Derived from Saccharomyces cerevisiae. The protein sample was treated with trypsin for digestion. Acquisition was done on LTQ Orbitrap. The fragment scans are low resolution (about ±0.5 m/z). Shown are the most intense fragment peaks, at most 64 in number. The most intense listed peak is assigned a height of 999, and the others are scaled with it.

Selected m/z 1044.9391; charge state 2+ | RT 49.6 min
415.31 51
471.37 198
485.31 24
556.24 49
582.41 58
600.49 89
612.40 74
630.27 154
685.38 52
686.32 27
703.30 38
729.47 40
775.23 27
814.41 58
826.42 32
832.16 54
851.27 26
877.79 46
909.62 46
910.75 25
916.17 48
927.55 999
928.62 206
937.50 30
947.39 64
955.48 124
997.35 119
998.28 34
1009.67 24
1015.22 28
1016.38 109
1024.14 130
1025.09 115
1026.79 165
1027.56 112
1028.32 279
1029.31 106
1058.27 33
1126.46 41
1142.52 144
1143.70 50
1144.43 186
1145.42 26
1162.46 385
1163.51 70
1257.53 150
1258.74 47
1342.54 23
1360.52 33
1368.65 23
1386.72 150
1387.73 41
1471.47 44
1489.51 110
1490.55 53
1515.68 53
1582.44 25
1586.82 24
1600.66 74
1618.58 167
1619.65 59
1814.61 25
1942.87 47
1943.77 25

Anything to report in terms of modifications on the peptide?
No, nothing to report.

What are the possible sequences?
EEEDAEEDSQPTEEPVQK
Reliability: 99%

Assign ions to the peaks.
y8: 927.55
b10: 1162.46
y8 M+1: 928.62
y4: 471.37
b10-H2O: 1144.43
b14: 1618.58
y11: 1257.53
y12: 1386.72
y10: 1142.52
b13: 1489.51
b9-H2O: 1016.38
y5: 600.49
b14-H2O: 1600.66
b10 M+1: 1163.51
b8: 947.39
b14 M+1: 1619.65
y5-H2O: 582.41
b7-H2O: 814.41
y13: 1515.68
b13 M+1: 1490.55
b6-H2O: 685.38
y10 M+1: 1143.70
b5-H2O: 556.24
y16²⁺: 916.17
y8-H2O: 909.62
y12 M+1: 1387.73
y6: 729.47
b6: 703.30
b12: 1360.52
y8-H2O M+1: 910.75
b4-H2O: 485.31
y14: 1586.82
b12-H2O: 1342.54
y12-H2O: 1368.65